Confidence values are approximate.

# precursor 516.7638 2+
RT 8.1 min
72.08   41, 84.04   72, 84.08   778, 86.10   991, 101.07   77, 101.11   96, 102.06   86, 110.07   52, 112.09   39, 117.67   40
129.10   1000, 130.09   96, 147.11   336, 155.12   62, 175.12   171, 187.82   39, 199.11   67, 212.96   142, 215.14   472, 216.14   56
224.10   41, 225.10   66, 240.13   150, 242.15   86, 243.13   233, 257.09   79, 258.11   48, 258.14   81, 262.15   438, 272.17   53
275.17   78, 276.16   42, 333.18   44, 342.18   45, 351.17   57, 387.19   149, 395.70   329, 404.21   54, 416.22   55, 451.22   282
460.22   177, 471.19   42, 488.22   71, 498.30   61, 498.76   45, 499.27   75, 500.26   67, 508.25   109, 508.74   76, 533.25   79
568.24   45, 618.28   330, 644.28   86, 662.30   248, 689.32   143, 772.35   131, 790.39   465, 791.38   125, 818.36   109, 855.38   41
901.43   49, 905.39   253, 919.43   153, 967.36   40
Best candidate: IEKEEQEK (firm)
Mods: none; Calculated monoisotopic mass: 1031.5135 Da; Mass error: -0.4 ppm; Intensity explained: 64%; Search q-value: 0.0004; Protein: Golgi resident protein GCP60 (ACBD3, F1MRE5); Protein positions: 181-188; Organism: Bos taurus; Precursor neutral mass: 1031.513 Da; Residues whose order the peaks leave open: none
Interpreted peaks:
mz,ion
84.04,imm E-H2O
84.08,imm K-NH3
86.10,imm L/I
101.07,imm Q
101.11,imm K
102.06,imm E
129.10,y1-H2O
130.09,y1-NH3
147.11,y1
215.14,a2
243.13,b2
258.14,y2-H2O
276.16,y2
387.19,y3-NH3
395.70,y6++
404.21,y3
451.22,y7-H2O++
460.22,y7++
508.25,precursor-NH3++
533.25,y4
644.28,y5-H2O
662.30,y5
790.39,y6
901.43,y7-H2O
919.43,y7

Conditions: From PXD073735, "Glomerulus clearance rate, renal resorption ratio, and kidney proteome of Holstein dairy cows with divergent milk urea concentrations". Sample source (organism): Bos taurus. Conditions of this sample: strain: German Holstein; material: kidney cortex and medulla; medium: total mixed ration, 15% crude protein. Peptides were produced with trypsin as the protease. The measurements were made on Q Exactive HF.